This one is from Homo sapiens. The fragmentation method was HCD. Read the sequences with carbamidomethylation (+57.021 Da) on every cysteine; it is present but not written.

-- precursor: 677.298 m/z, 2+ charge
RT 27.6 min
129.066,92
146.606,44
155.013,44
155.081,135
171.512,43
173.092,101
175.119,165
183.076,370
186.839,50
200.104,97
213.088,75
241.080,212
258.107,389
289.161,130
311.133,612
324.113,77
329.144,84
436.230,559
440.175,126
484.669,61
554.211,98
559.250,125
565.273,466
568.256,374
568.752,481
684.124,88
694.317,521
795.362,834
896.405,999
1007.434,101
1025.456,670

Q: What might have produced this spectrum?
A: EAQETTEEFNR
Match confidence: 99%
Lower-ranked matches: -

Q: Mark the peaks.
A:
173.092 → a2
175.119 → y1
183.076 → b2-H2O
200.104 → internal AQ
258.107 → internal QE
289.161 → y2
311.133 → b3-H2O
329.144 → b3
436.230 → y3
440.175 → b4-H2O
565.273 → y4
568.256 → y9-H2O²⁺
568.752 → y9-H2O²⁺ M+1
694.317 → y5
795.362 → y6
896.405 → y7
1007.434 → y8-H2O
1025.456 → y8

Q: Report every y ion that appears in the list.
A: y1, y2, y3, y4, y5, y6, y7 and y8.

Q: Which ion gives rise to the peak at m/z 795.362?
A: m/z 795.362, ion y6, the last 6 residues (TEEFNR), charge 1+.